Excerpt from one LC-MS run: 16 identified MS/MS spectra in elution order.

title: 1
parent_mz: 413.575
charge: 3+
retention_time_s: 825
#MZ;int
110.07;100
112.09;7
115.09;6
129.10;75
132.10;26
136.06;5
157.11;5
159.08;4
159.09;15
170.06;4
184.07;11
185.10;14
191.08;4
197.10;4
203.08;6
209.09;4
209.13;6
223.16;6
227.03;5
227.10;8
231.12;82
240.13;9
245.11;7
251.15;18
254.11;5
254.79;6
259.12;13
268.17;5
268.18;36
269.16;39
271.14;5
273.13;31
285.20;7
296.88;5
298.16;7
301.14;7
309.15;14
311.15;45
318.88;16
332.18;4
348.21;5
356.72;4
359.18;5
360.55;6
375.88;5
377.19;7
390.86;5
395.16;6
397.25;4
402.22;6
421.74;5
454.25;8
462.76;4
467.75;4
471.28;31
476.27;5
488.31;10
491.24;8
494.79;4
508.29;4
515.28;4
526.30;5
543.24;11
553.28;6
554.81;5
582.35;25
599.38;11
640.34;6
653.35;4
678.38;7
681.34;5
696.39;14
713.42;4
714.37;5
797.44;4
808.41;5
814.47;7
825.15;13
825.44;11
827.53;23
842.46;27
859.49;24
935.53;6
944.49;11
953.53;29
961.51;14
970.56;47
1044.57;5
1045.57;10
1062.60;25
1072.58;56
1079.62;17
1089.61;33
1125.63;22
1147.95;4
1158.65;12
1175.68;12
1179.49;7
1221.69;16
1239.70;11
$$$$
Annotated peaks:
- imm(H), 110.07
- imm(R-NH3), 112.09
- y1, 132.10
- imm(W), 159.09
- y2-H2O, 251.15
- b2-NH3, 268.18
- y2, 269.16
- b2, 285.20
- b5-H2O++, 348.21
- y3, 397.25
- b6++, 421.74
- b3-NH3, 454.25
- b3, 471.28
- y4-H2O, 508.29
- y4, 526.30
- b4-NH3, 582.35
- b4, 599.38
- y5, 640.34
- b5-NH3, 696.39
- b5, 713.42
- a6, 814.47
- b6-NH3, 825.44
- b6, 842.46
- b7-NH3, 953.53
- b7, 970.56
- b8-H2O, 1089.61
Suggested sequence: KRWKNEKHL
Estimated probability: 0.99

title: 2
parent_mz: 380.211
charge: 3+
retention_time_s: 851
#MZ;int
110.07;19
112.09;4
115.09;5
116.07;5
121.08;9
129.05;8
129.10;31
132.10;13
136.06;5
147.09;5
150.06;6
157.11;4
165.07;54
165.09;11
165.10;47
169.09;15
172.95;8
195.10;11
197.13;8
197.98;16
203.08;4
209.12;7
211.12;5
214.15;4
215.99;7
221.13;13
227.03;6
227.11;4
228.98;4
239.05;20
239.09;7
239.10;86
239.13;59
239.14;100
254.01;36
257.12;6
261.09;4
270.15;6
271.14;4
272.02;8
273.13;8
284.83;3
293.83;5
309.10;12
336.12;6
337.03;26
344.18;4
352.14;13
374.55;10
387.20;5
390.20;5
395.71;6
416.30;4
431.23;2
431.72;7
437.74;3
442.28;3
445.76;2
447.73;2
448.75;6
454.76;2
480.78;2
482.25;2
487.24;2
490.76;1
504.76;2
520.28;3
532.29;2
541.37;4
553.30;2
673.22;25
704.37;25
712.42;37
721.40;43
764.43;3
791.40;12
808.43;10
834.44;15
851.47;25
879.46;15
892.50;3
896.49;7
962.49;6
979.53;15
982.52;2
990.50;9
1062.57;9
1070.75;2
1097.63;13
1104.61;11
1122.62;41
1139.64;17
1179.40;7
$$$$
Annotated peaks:
- imm(H), 110.07
- imm(R-NH3), 112.09
- y1, 132.10
- b2++, 157.11
- b6-H2O++, 395.71
- b7-H2O++, 431.23
- b7-NH3++, 431.72
- b5-NH3, 704.37
- b5, 721.40
- b6-NH3, 791.40
- b6, 808.43
- a7, 851.47
- b7, 879.46
- y8, 982.52
- b8-NH3, 990.50
Suggested sequence: RRRHDSAQL
Estimated probability: 0.90

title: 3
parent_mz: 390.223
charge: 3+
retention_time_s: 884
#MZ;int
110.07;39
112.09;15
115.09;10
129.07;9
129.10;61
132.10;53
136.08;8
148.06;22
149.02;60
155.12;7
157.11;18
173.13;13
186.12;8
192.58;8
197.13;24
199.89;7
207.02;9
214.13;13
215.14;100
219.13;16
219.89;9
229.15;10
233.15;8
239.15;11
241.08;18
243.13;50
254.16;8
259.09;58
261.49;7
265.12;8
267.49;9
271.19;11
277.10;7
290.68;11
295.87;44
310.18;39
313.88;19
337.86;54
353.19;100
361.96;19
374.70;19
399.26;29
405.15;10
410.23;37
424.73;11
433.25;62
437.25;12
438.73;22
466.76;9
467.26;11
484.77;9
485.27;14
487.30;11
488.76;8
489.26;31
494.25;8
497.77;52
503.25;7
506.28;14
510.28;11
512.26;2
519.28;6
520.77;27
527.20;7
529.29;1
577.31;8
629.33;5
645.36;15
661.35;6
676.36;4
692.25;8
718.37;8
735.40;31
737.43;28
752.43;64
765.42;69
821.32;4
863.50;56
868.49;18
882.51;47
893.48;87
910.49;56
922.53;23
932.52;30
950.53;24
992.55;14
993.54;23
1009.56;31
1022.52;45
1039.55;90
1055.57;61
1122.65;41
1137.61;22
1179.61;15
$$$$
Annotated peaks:
- imm(R-NH3), 112.09
- y1, 132.10
- b2++, 157.11
- b3++, 214.13
- y2, 219.13
- a3, 399.26
- b3-NH3, 410.23
- b9-H2O++, 466.76
- b10-H2O++, 510.28
- b10++, 519.28
- y7, 645.36
- b6-NH3, 661.35
- b7-NH3, 718.37
- b7, 735.40
- b8, 863.50
- a9, 922.53
- b9-H2O, 932.52
- b9, 950.53
Suggested sequence: RRNPPGGKSSL
Estimated probability: 0.99

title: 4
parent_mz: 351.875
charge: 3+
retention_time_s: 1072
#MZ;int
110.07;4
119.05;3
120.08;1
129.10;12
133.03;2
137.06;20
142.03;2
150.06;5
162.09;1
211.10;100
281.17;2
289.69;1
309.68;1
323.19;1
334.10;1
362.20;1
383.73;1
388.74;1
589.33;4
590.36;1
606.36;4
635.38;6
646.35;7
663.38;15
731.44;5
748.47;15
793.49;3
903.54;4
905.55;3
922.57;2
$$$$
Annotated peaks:
- imm(H), 110.07
- y1, 150.06
- b6-H2O++, 323.19
- b7++, 388.74
- b5-NH3, 589.33
- b5, 606.36
- a6, 635.38
- b6-NH3, 646.35
- b6, 663.38
Suggested sequence: RRVGHGIKM
Estimated probability: 0.99

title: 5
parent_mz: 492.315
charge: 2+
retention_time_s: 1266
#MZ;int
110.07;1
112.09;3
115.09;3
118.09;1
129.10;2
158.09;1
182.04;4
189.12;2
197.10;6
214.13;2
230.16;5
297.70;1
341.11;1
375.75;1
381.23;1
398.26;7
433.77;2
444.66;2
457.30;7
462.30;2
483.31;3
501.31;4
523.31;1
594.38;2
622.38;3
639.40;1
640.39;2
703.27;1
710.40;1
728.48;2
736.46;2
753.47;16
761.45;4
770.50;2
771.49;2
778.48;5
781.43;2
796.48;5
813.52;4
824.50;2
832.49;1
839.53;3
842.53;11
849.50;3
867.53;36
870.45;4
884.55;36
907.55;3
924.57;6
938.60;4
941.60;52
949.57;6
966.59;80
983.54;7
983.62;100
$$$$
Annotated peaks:
- imm(R-NH3), 112.09
- y1, 118.09
- y2, 189.12
- b2-NH3, 197.10
- b2, 214.13
- b7++, 398.26
- b8++, 433.77
- b4, 483.31
- y5, 501.31
- b5-NH3, 523.31
- b6-NH3, 622.38
- b6, 639.40
- y6-NH3, 640.39
- y7-NH3, 753.47
- y7, 770.50
- b7-NH3, 778.48
- p, 983.62
Suggested sequence: GRLRGVRAV
Estimated probability: 0.90

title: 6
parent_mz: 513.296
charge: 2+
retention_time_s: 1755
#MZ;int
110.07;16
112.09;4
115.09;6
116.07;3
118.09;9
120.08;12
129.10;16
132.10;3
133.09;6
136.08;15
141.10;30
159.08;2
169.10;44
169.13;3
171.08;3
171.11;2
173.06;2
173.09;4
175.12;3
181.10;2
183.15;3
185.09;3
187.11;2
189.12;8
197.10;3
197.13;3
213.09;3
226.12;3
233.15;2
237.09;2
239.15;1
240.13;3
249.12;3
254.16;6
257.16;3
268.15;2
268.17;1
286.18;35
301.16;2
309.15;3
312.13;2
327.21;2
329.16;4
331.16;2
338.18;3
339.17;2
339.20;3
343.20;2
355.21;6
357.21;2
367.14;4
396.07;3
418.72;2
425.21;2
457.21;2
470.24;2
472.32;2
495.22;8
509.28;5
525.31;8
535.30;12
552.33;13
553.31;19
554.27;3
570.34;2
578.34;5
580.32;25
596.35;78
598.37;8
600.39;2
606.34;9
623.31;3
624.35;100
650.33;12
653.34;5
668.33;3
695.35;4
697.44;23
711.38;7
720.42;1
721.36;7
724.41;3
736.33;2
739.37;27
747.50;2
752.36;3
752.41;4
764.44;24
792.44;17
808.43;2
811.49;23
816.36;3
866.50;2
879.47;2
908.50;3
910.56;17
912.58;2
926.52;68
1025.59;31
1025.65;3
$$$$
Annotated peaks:
- imm(R-NH3), 112.09
- y1, 118.09
- b2, 173.06
- y2-NH3, 257.16
- a3, 301.16
- b3-NH3, 312.13
- b3, 329.16
- y4, 472.32
- b5, 554.27
- y5, 600.39
- b6, 653.34
- y6, 697.44
- a7, 724.41
- b7, 752.41
- b8, 908.50
- y8, 910.56
- p, 1025.59
Suggested sequence: DGRPQVVRV
Estimated probability: 0.90

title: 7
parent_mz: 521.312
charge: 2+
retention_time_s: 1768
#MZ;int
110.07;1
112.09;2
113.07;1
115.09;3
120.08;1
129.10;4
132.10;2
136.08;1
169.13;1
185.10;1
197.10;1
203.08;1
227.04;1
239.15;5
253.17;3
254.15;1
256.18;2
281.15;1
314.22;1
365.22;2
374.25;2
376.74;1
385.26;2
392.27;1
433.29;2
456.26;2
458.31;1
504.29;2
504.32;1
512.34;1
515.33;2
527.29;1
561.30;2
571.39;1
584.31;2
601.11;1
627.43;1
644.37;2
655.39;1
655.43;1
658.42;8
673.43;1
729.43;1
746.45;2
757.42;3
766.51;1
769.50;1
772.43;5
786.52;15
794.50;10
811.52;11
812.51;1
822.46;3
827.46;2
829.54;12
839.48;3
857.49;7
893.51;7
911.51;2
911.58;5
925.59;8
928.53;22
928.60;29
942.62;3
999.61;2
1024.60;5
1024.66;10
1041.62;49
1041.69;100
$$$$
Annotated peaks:
- imm(R-NH3), 112.09
- y1, 132.10
- b2-NH3, 253.17
- y8-NH3++, 456.26
- y4, 458.31
- y5, 515.33
- b4, 527.29
- b5, 584.31
- y6, 644.37
- y7, 772.43
- b7-NH3, 822.46
- b7, 839.48
- y8-NH3, 911.51
- y8, 928.53
- p, 1041.62
Suggested sequence: LRQEGVRAL
Estimated probability: 0.90

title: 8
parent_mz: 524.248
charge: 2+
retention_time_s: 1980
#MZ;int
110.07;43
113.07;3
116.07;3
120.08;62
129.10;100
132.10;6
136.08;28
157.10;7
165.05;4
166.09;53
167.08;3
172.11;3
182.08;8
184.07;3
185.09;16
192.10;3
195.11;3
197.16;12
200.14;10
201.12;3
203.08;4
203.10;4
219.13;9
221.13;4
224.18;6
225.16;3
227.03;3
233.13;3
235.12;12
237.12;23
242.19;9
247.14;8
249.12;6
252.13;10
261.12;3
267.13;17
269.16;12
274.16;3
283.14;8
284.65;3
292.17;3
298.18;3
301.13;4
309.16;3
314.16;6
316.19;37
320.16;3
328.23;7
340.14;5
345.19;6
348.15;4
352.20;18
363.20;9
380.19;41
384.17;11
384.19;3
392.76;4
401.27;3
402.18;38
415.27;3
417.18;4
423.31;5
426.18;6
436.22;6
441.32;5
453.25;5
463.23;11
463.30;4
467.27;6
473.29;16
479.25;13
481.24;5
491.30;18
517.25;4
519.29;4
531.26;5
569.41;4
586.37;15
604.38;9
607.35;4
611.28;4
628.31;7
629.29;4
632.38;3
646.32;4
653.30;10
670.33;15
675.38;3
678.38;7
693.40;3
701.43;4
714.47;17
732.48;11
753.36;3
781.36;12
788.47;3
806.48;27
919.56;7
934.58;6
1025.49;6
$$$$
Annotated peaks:
- imm(H), 110.07
- imm(F), 120.08
- imm(Y), 136.08
- y1, 166.09
- a2, 237.12
- y2-H2O, 249.12
- int(PPG), 252.13
- y2, 267.13
- int(PGQ), 283.14
- int(PPGQ), 380.19
- b3-H2O, 384.17
- int(PGQT), 384.19
- b3, 402.18
- int(PPGQT), 481.24
- y5-H2O, 531.26
- y6-H2O, 628.31
- y6-NH3, 629.29
- y6, 646.32
- b6, 653.30
- a7, 753.36
- b7, 781.36
Suggested sequence: TYHPPGQTF
Estimated probability: 0.98
Another precursor seems to contribute: KLKAKYPSL (2+), giving y1 132.10, y2 219.13, b2 242.19, y3 316.19, b4 441.32, y4 479.25, b5 569.41, y5 607.35, y6 678.38, b6 732.48, y7 806.48, y8 919.56

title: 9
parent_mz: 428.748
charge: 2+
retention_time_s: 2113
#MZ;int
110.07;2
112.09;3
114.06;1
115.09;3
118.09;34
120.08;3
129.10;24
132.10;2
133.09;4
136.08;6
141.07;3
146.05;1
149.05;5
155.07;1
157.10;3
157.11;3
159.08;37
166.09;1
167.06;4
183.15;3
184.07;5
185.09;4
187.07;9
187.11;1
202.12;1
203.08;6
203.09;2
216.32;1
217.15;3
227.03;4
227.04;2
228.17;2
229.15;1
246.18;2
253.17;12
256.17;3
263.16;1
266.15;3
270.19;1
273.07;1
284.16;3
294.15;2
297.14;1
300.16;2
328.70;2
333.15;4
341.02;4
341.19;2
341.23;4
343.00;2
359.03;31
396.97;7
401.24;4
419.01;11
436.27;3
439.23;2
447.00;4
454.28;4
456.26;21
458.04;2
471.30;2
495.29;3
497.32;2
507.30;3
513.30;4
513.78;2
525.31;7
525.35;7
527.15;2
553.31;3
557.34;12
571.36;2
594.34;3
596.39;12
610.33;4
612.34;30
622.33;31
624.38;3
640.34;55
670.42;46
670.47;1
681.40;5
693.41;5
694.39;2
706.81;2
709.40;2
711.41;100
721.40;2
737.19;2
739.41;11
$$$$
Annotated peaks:
- imm(R-NH3), 112.09
- y1, 118.09
- a2, 159.08
- b2, 187.07
- y2, 217.15
- int(PSV-H2O), 266.15
- int(PSV), 284.16
- b3, 300.16
- int(RPS), 341.19
- int(ALR), 341.23
- y4, 401.24
- b4-NH3, 439.23
- int(LRPS), 454.28
- b4, 456.26
- a5, 525.31
- b5, 553.31
- y5, 557.34
- a6, 612.34
- b6-H2O, 622.33
- b6, 640.34
- y6, 670.42
- a7, 711.41
- b7-H2O, 721.40
- b7, 739.41
Suggested sequence: DALRPSVV
Estimated probability: 0.99

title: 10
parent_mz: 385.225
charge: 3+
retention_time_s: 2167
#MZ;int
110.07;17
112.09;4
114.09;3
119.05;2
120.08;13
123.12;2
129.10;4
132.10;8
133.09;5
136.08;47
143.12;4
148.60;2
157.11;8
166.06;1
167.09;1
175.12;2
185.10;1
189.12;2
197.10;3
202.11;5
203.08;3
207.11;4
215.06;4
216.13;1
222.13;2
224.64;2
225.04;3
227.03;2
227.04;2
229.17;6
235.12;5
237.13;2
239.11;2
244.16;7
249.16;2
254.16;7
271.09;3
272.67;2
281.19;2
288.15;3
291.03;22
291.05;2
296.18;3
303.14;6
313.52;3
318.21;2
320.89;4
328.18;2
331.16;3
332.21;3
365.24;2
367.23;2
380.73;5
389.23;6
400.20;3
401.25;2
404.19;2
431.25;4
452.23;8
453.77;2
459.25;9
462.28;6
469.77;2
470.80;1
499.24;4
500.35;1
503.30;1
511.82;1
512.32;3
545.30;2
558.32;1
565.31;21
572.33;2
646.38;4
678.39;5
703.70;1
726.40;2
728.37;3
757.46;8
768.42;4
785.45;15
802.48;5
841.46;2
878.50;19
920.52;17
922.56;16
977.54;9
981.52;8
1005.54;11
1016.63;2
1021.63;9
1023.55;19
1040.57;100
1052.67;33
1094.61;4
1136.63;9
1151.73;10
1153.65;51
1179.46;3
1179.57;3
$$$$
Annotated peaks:
- imm(R-NH3), 112.09
- y1-H2O, 114.09
- y1, 132.10
- imm(Y), 136.08
- b2-NH3++, 148.60
- b2++, 157.11
- y2, 189.12
- b2-NH3, 296.18
- b3-NH3, 459.25
- y5, 565.31
- b4-NH3, 572.33
- b5, 646.38
- y6, 678.39
- b6-NH3, 785.45
- b6, 802.48
- y7, 841.46
- b8-NH3, 1005.54
Suggested sequence: RRYIGRYGL
Estimated probability: 0.99

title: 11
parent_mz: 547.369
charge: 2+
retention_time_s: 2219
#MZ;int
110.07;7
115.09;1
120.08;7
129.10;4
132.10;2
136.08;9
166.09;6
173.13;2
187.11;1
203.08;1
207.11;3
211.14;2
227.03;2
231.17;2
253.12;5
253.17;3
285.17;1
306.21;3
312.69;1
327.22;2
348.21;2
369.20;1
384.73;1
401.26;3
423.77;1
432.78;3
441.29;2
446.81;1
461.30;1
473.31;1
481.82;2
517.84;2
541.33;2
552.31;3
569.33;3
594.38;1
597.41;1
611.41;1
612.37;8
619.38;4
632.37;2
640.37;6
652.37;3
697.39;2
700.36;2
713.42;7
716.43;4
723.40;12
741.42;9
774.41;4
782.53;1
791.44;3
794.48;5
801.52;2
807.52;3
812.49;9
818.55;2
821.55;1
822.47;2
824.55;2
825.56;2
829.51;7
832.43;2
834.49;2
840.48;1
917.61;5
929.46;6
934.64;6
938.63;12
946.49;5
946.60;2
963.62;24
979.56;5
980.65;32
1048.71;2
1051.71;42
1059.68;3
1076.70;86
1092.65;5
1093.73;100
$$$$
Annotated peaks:
- y1, 132.10
- y2, 231.17
- b2-NH3, 253.17
- b5++, 327.22
- b7-NH3++, 423.77
- b8-NH3++, 473.31
- b8++, 481.82
- y5, 597.41
- y7-NH3, 807.52
- y7, 824.55
- y8-NH3, 963.62
- y8, 980.65
- p, 1093.73
Suggested sequence: IRARRPLVL
Estimated probability: 0.90

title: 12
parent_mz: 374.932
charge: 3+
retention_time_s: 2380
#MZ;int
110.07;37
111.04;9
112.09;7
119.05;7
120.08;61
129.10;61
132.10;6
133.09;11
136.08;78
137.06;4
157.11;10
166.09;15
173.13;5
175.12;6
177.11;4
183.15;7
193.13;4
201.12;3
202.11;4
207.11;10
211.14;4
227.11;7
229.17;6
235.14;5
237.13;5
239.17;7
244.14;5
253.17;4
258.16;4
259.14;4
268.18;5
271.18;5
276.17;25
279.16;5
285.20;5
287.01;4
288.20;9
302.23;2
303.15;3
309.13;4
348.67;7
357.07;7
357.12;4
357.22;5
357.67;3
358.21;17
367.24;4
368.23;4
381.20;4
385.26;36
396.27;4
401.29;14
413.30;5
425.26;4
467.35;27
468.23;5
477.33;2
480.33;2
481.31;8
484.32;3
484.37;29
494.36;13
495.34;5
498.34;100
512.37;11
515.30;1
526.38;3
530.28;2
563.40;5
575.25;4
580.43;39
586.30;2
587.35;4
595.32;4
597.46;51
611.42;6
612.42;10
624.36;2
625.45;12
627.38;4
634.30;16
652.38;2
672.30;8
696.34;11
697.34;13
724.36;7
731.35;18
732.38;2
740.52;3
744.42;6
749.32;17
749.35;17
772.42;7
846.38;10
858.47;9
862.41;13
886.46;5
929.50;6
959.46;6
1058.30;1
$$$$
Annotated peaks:
- imm(R-NH3), 112.09
- y1, 132.10
- b2-NH3, 268.18
- y2-NH3, 271.18
- b2, 285.20
- y2, 288.20
- b3-NH3, 396.27
- y3, 401.29
- b3, 413.30
- y4-H2O, 480.33
- y4-NH3, 481.31
- a4, 484.37
- b4-H2O, 494.36
- b4-NH3, 495.34
- y4, 498.34
- b4, 512.37
- a5, 597.46
- y5, 611.42
- b5, 625.45
Suggested sequence: KRKVLPLRL
Estimated probability: 0.99

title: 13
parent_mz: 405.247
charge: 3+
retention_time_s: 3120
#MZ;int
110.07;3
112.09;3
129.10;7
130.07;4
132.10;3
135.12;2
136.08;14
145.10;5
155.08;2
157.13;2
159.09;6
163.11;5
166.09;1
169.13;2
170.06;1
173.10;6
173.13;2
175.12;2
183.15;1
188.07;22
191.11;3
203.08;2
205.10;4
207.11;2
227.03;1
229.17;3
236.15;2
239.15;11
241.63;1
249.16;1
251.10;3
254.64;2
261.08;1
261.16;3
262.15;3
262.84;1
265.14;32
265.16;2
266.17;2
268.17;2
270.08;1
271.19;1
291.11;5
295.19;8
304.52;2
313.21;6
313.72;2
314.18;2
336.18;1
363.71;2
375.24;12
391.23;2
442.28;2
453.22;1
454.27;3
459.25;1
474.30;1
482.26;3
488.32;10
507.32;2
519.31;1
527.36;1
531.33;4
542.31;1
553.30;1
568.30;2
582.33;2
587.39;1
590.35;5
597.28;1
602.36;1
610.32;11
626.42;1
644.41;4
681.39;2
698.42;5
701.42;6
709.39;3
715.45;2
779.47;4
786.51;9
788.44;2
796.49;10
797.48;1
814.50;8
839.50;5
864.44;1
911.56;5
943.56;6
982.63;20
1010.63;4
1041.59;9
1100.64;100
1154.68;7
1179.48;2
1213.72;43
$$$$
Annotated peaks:
- imm(R-NH3), 112.09
- y1, 132.10
- imm(W), 159.09
- y4-NH3++, 236.15
- y7+++, 239.15
- b3-NH3++, 241.63
- b2, 313.21
- b5++, 314.18
- b6++, 363.71
- y3, 375.24
- b3-NH3, 482.26
- y4, 488.32
- b4-NH3, 553.30
- y5, 587.39
- b5-NH3, 610.32
- y6, 644.41
- y7-NH3, 698.42
- b6-NH3, 709.39
- y7, 715.45
- b7, 839.50
- p, 1213.72
Suggested sequence: RRWAGVLSRL
Estimated probability: 0.90
Another precursor seems to contribute: RRYPKLPVW (3+), giving y1 205.10, b5 701.42, b6 814.50, b7 911.56, b8 1010.63

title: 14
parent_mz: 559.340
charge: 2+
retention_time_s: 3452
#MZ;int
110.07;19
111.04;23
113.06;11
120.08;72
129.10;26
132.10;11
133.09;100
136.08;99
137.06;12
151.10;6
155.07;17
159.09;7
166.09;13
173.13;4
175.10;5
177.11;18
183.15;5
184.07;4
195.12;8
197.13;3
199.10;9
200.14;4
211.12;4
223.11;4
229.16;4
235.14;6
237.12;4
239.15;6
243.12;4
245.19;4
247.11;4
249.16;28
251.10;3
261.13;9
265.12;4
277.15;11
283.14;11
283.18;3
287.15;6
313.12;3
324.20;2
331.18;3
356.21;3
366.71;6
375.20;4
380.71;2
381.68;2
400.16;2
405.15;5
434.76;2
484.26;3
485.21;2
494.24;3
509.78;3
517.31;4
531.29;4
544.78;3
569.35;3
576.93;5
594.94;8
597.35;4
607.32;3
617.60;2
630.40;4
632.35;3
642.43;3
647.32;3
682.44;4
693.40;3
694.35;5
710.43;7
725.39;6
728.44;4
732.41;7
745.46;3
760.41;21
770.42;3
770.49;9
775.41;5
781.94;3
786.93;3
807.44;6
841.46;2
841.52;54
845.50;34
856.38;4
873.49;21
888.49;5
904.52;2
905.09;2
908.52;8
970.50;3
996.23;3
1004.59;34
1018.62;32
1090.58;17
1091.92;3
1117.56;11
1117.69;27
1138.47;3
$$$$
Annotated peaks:
- y1, 132.10
- imm(Y), 136.08
- y2, 245.19
- a2, 249.16
- b2, 277.15
- int(AQR), 356.21
- b6++, 380.71
- int(AQRQ), 484.26
- b5, 632.35
- y5, 642.43
- a6, 732.41
- b6, 760.41
- y6, 770.49
- y7, 841.52
- a7, 845.50
- b7, 873.49
- y8, 1004.59
Suggested sequence: IYAQRQLLL
Estimated probability: 0.99

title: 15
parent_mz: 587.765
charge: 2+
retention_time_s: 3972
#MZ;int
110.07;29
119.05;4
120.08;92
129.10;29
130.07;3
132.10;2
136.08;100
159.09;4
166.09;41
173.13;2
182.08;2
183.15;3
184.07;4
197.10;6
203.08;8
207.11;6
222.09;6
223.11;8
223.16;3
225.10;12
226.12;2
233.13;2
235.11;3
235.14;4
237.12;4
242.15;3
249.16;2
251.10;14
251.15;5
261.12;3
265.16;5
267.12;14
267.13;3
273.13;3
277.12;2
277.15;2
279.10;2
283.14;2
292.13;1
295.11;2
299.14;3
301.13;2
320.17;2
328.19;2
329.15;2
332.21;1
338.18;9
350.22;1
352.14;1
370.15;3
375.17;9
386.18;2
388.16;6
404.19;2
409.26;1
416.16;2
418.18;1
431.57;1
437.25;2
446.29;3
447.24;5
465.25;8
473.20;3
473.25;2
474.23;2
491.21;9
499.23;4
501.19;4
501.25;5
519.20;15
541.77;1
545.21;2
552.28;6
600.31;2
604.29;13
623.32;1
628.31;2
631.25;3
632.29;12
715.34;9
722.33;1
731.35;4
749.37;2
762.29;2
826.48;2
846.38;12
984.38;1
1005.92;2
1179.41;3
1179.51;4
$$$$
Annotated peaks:
- imm(H), 110.07
- imm(F), 120.08
- imm(Y), 136.08
- y1, 166.09
- int(SH-CO), 197.10
- int(YS-CO), 223.11
- int(HL-CO), 223.16
- int(SH), 225.10
- int(YS), 251.10
- int(HL), 251.15
- a2, 267.12
- int(DY), 279.10
- b2, 295.11
- int(SHL-H2O), 320.17
- int(LVD), 328.19
- y2, 329.15
- int(SHL), 338.18
- int(HLV), 350.22
- int(YSH-H2O), 370.15
- int(YSH), 388.16
- int(SHLV), 437.25
- int(HLVD), 465.25
- a4, 491.21
- b4-H2O, 501.19
- int(YSHL), 501.25
- b4, 519.20
- a5, 604.29
- b5, 632.29
- b6, 731.35
- b7, 846.38
Suggested sequence: MYSHLVDYF
Estimated probability: 0.99

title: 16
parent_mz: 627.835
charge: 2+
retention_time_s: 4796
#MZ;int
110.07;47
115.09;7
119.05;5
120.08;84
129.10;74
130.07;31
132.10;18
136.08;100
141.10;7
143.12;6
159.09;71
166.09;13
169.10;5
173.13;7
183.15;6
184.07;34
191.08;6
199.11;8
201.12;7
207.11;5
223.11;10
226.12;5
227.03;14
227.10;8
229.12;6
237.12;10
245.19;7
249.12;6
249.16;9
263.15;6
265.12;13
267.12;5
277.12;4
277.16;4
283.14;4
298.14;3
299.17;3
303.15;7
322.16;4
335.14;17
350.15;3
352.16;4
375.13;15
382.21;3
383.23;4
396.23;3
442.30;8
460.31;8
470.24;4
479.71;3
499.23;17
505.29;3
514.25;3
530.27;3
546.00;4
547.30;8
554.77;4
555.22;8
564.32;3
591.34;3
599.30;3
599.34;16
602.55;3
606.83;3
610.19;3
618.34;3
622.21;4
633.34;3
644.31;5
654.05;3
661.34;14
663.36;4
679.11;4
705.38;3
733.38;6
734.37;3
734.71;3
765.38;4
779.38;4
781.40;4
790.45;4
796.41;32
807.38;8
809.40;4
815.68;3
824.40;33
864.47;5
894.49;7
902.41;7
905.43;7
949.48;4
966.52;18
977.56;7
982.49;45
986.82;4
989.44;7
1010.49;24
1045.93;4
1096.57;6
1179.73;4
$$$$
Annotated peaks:
- y1, 132.10
- imm(Y), 136.08
- imm(W), 159.09
- y2, 245.19
- b4-NH3, 530.27
- b4, 547.30
- a5, 633.34
- b5-NH3, 644.31
- b5, 661.34
- a6, 796.41
- b6-NH3, 807.38
- b6, 824.40
- y6, 864.47
- y7, 977.56
- a7, 982.49
- b7, 1010.49
Suggested sequence: NYLRNYWLL
Estimated probability: 0.99

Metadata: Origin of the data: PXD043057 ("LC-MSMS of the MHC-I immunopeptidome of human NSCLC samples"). The sample derives from Homo sapiens. These peptides were analyzed without prior protease digestion. Analysis was carried out on orbitrap.